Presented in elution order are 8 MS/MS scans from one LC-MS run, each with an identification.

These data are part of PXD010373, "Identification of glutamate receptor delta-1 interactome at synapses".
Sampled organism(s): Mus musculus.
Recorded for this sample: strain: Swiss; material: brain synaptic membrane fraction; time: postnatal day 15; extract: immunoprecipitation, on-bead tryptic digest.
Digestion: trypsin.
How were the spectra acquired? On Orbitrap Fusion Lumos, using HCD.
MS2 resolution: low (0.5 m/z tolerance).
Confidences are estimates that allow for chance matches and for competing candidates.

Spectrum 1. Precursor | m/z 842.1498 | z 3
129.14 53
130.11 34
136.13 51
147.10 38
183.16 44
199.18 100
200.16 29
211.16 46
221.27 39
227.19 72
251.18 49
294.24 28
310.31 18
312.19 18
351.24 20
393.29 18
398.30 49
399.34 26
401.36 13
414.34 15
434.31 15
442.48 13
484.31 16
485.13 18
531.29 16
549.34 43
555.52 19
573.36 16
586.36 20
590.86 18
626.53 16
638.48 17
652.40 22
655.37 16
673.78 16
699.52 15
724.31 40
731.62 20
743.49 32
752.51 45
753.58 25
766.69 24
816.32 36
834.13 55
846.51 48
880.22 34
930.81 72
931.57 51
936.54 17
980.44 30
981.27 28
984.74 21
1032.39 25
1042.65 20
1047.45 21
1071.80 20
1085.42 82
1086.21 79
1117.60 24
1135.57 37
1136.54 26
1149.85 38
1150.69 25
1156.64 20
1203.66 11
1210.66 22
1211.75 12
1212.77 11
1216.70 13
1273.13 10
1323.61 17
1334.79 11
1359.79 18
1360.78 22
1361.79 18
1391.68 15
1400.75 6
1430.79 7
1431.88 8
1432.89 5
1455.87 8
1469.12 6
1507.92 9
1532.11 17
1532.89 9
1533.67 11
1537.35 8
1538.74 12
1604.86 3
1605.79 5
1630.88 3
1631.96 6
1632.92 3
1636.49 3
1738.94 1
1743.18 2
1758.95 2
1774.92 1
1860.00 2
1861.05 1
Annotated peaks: 147.10 y1 +K, 573.36 y6, 351.24 y7^2 +K, 1117.60 y11, 1216.70 y12 +V, 1430.79 y14 +TL, 1630.88 y16 +VT, 816.32 y16^2, 1758.95 y17 +Q, 880.22 y17^2, 1860.00 y18 +T, 930.81 y18^2, 980.44 y19^2 +V, 1085.42 y21^2 +PL, 1149.85 y22^2 +E, 227.19 b2 +LL, 655.37 b12^2, 129.14 y1-H2O, 752.51 b14-H2O^2, 1604.86 b15-H2O, 1605.79 b15-NH3, 846.51 b16-H2O^2, 199.18 a2, 766.69 y15^2 or b7, 1431.88 y14+i, 1861.05 y18+i
Candidate: LLEPLVTQVTTLVNTSNKGPSGKK
How sure: very strong, 99%
Not ruled out: -
Modifications: none
Neutral mass: 2523.428 Da

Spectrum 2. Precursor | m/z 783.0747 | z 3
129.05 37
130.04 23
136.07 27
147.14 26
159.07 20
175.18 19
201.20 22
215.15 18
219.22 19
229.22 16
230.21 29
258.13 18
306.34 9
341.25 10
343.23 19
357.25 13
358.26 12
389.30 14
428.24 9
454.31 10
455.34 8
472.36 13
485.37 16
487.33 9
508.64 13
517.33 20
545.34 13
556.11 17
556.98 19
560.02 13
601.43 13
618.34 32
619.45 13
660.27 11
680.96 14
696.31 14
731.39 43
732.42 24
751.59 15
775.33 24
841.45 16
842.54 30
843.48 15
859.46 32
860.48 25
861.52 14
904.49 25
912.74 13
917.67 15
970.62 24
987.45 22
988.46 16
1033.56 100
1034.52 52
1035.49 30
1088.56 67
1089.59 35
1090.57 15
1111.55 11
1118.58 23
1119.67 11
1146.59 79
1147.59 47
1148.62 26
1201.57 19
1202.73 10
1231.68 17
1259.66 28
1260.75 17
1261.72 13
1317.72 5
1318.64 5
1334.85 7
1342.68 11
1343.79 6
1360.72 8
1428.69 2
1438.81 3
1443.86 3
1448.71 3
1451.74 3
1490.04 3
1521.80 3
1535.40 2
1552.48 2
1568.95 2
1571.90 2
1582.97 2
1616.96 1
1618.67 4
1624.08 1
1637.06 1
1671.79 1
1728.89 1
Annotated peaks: 147.14 y1 +K, 389.30 y3 +LE, 618.34 y5 +ND, 731.39 y6 +L, 859.46 y7 +Q, 987.45 y8 +Q, 1088.56 y9 +T, 1201.57 y10 +I, 601.43 y10^2, 1443.86 y12 +EL, 660.27 b5, 775.33 b6 +D, 904.49 b7 +E, 1033.56 b8 +E, 517.33 b8^2, 1146.59 b9 +L, 1259.66 b10 +I, 1360.72 b11 +T, 680.96 b11^2, 1616.96 b13 +QQ, 129.05 y1-H2O, 258.13 y2-H2O, 487.33 y4-NH3, 841.45 y7-H2O, 1342.68 b11-H2O, 136.07 imm Y, 619.45 y5+i, 732.42 y6+i, 988.46 y8+i, 1034.52 b8+i, 1089.59 y9+i, 1147.59 b9+i, 1202.73 y10+i, 1260.75 b10+i, 1343.79 b11-H2O+i
Candidate: LRYLNDEELITQQLNDLEK
How sure: very strong, 99%
Not ruled out: -
Modifications: none
Neutral mass: 2346.202 Da

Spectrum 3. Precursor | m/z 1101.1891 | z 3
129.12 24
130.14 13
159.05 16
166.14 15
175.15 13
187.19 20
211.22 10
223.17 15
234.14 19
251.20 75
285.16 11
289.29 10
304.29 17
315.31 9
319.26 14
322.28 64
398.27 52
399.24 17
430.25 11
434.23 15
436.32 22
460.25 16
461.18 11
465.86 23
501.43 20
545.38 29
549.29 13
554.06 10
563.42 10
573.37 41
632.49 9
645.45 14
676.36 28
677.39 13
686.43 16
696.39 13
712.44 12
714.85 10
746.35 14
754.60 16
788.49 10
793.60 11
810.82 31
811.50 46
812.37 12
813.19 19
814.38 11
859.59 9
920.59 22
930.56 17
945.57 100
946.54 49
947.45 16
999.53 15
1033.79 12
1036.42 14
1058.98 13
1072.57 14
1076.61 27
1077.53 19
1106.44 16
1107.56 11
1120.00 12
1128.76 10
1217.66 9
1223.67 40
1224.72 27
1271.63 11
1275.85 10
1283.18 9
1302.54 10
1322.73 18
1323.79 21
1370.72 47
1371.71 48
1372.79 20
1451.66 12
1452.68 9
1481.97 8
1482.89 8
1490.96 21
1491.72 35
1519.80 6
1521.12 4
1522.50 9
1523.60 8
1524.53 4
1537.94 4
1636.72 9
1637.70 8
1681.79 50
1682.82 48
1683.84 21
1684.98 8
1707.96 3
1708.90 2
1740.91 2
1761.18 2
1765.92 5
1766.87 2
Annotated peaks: 175.15 y1 +R, 289.29 y2 +N, 436.32 y3 +F, 573.37 y4 +H, 686.43 y5 +I, 920.59 y7 +FS, 554.06 y9^2 +AD, 1322.73 y11 +SE, 1451.66 y12 +E, 1636.72 y14 +NA, 1765.92 y15 +E, 1490.96 y29^2, 322.28 b3 +ALH, 632.49 b7, 788.49 b9 +GV, 859.59 b10 +A, 430.25 b10^2, 930.56 b11 +A, 465.86 b11^2, 501.43 b12^2 +A, 1072.57 b13 +A, 1217.66 y10-H2O, 1481.97 y29-H2O^2, 304.29 b3-H2O, 1452.68 y12+i, 1637.70 y14+i, 1766.87 y15+i
Candidate: ALHPAAAGVAAAASTEFENAESEADFSIHFNR
How sure: very strong, 99%
Not ruled out: -
Modifications: none
Neutral mass: 3300.545 Da

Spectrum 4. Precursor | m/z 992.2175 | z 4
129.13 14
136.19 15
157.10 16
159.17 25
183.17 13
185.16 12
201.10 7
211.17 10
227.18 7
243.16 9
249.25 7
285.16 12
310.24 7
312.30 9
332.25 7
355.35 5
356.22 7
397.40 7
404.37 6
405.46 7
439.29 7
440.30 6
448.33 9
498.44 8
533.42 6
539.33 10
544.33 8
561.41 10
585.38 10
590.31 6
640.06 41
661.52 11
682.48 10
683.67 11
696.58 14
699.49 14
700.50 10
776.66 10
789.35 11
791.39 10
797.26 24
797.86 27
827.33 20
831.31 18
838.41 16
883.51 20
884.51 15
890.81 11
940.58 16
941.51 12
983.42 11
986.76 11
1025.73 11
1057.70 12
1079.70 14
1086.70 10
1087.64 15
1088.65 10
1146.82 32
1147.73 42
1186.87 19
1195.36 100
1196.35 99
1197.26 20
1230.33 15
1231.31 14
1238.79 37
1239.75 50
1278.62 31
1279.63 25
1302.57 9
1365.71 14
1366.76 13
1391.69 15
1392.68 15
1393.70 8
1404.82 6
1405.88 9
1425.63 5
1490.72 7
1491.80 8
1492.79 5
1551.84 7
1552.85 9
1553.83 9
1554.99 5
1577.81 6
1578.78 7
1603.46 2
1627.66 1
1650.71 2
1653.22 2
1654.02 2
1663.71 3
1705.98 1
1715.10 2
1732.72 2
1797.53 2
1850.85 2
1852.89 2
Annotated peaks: 397.40 y3 +HLK, 498.44 y4 +T, 585.38 y5 +S, 699.49 y6 +N, 827.33 y7 +Q, 940.58 y8 +L, 1087.64 y9 +F, 1365.71 y11 +YD, 683.67 y11^2, 1551.84 y12 +W, 776.66 y12^2, 1850.85 y15 +GNQ, 1146.82 y19^2, 1195.36 y20^2 +P, 797.26 y20^3, 1238.79 y21^2 +S, 157.10 b2 +VG, 285.16 b3 +Q, 448.33 b4 +Y, 561.41 b5 +L, 1278.62 b11, 640.06 b11^2, 1391.69 b12 +L, 696.58 b12^2, 1490.72 b13 +V, 1577.81 b14 +S, 789.35 b14^2, 243.16 y2-NH3, 682.48 y6-NH3, 533.42 a5, 129.13 a2 or y1-H2O, 544.33 b5-NH3 or y9^2, 136.19 imm Y, 159.17 imm W, 941.51 y8+i, 1088.65 y9+i, 1279.63 b11+i, 1366.76 y11+i, 1392.68 b12+i, 1578.78 b14+i
Candidate: VGQYLKDEDDDLVSPPNTEGNQWYDFLQNSTHLK
How sure: very strong, 99%
Not ruled out: -
Modifications: none
Neutral mass: 3964.841 Da

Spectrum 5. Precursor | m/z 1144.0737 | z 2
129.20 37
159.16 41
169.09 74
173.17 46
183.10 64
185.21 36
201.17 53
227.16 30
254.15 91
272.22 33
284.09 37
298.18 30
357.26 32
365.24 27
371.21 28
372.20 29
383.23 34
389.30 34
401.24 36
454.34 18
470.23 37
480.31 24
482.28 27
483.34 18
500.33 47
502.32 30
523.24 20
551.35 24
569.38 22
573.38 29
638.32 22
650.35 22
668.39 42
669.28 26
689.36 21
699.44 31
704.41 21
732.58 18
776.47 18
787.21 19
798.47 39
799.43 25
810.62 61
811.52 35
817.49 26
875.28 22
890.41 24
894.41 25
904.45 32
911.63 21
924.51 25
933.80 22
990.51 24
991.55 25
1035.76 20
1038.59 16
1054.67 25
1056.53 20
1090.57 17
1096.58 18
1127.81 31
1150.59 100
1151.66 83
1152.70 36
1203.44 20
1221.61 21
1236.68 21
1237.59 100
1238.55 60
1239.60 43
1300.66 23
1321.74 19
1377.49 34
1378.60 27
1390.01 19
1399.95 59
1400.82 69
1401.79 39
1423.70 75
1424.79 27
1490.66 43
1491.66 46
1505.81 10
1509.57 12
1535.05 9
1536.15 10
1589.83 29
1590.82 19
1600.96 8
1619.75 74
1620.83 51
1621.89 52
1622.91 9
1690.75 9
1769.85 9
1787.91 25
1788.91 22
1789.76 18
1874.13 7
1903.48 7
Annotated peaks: 389.30 y3 +QNK, 502.32 y4 +L, 573.38 y5 +A, 704.41 y6 +M, 924.51 y8 +GY, 1150.59 y10 +PE, 1237.59 y11 +S, 1423.70 y12 +W, 1619.75 y14 +PV, 810.62 y14^2, 1690.75 y15 +A, 1787.91 y16 +P, 894.41 y16^2, 201.17 b2 +VT, 272.22 b3 +A, 500.33 b5 +LD, 668.39 b7 +PA, 129.20 y1-H2O, 371.21 y3-H2O, 372.20 y3-NH3, 1505.81 y13-NH3, 1769.85 y16-H2O, 183.10 b2-H2O, 254.15 b3-H2O, 482.28 b5-H2O, 650.35 b7-H2O, 173.17 a2, 357.26 a4, 569.38 a6, 159.16 imm W, 1151.66 y10+i, 1238.55 y11+i, 1424.79 y12+i, 1620.83 y14+i, 1788.91 y16+i
Candidate: VTALDPAPVWSPEGYMALQNK
How sure: very strong, 99%
Not ruled out: -
Modifications: none
Neutral mass: 2286.133 Da

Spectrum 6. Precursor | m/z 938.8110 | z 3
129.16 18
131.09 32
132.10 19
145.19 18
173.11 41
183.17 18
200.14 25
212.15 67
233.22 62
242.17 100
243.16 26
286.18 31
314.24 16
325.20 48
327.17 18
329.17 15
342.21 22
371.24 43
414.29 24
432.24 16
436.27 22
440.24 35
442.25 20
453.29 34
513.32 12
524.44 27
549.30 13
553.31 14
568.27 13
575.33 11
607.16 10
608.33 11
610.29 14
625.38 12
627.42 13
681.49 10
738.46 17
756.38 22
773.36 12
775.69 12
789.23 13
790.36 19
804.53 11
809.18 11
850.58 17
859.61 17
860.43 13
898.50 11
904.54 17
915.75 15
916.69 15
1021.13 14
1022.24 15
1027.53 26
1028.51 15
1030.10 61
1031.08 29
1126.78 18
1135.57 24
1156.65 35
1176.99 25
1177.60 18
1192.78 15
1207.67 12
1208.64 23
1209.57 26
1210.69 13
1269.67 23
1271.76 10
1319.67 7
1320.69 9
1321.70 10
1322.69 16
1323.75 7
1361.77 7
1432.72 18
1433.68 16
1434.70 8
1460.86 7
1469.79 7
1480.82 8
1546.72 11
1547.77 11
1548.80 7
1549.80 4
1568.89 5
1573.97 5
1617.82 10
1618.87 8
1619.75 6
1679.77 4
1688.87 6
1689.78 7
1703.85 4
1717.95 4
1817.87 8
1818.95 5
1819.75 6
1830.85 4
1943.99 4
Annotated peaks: 233.22 y2 +TL, 432.24 y4 +QA, 756.38 y7 +PNL, 242.17 b2 +LQ, 371.24 b3 +E, 442.25 b4 +A, 513.32 b5 +A, 627.42 b6 +N, 790.36 b7 +Y, 809.18 b14^2, 1717.95 b15 +T, 859.61 b15^2, 1830.85 b16 +I, 1943.99 b17 +L, 1030.10 b18^2 +D, 1135.57 b20^2 +PN, 286.18 y3-H2O, 738.46 y7-H2O, 610.29 b6-NH3, 773.36 b7-NH3, 1469.79 b13-H2O, 850.58 b15-H2O^2, 1021.13 b18-H2O^2, 1126.78 b20-H2O^2, 414.29 y4-H2O or a4
Candidate: LQEAANYIESPDRETILDPNLQATL
How sure: very strong, 99%
Not ruled out: -
Modifications: none
Neutral mass: 2813.411 Da

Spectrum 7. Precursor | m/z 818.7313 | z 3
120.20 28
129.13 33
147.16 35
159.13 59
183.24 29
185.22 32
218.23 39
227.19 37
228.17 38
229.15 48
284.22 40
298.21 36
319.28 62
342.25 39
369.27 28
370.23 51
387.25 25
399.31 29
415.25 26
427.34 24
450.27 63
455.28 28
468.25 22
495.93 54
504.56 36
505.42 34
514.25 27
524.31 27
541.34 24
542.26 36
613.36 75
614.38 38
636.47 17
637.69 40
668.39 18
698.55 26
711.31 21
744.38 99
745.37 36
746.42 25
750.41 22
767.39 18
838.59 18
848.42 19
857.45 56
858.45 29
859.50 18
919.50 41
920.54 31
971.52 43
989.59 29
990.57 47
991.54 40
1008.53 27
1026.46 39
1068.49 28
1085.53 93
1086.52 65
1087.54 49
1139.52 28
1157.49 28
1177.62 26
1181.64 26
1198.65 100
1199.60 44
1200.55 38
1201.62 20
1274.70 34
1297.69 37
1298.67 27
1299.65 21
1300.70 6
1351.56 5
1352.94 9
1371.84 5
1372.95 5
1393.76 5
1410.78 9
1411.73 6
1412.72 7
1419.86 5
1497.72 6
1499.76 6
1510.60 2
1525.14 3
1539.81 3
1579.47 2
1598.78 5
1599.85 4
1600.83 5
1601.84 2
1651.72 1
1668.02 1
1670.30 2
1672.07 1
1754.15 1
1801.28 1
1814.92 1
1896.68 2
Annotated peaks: 147.16 y1 +K, 218.23 y2 +A, 319.28 y3 +T, 450.27 y4 +M, 613.36 y5 +Y, 744.38 y6 +M, 857.45 y7 +L, 971.52 y8 +N, 1085.53 y9 +N, 1198.65 y10 +L, 1297.69 y11 +V, 1410.78 y12 +L, 1497.72 y13 +S, 1598.78 y14 +T, 229.15 b3 +GNG, 415.25 b4 +W, 1157.49 b12, 129.13 y1-H2O, 1181.64 y10-NH3, 1393.76 y12-NH3, 455.28 b5-NH3, 541.34 b6-H2O, 542.26 b6-NH3, 767.39 b8-H2O, 1139.52 b12-H2O, 387.25 a4, 1068.49 y9-NH3 or b20^2, 159.13 imm W, 614.38 y5+i, 745.37 y6+i, 858.45 y7+i, 1086.52 y9+i, 1199.60 y10+i, 1298.67 y11+i, 1411.73 y12+i, 1599.85 y14+i
Candidate: GNGWGSPEATSLVLNNLMYMTAK
How sure: very strong, 99%
Not ruled out: -
Modifications: none
Neutral mass: 2453.172 Da

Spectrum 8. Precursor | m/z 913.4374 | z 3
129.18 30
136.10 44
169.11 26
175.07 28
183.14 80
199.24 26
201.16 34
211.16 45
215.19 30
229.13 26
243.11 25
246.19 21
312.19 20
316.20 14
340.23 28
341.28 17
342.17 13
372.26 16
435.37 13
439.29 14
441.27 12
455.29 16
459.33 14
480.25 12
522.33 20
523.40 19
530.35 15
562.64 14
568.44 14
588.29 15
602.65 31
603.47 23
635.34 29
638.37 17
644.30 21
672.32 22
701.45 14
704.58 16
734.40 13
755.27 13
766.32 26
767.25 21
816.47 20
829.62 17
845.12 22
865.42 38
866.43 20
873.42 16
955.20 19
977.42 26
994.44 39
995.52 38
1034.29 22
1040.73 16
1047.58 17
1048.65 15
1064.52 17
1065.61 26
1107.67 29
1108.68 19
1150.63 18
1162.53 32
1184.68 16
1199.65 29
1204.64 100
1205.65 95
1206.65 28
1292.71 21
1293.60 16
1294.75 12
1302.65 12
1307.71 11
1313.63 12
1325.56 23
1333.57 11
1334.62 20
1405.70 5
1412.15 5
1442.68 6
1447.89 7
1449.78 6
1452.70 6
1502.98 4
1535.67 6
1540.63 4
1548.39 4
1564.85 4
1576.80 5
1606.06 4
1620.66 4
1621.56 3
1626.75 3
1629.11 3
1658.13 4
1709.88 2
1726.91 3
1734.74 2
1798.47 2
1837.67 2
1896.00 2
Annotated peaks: 175.07 y1 +R, 246.19 y2 +A, 522.33 y4 +FE, 766.32 y6 +ED, 865.42 y7 +V, 994.44 y8 +E, 1107.67 y9 +I, 1204.64 y10 +P, 602.65 y10^2, 1333.57 y11 +E, 243.11 b2 +LE, 372.26 b3 +E, 701.45 b6 +TLD, 1064.52 b9 +FSE, 1292.71 b11 +VE, 1405.70 b12 +L, 816.47 b14^2 +EP, 873.42 b15^2 +I, 229.13 y2-NH3, 977.42 y8-NH3, 455.29 b4-H2O, 1726.91 b15-H2O, 215.19 a2, 866.43 y7+i, 1108.68 y9+i, 1205.65 y10+i, 1293.60 b11+i
Candidate: LEETLDFSEVELEPIEVEDFEAR
How sure: very strong, 99%
Not ruled out: -
Modifications: none
Neutral mass: 2737.290 Da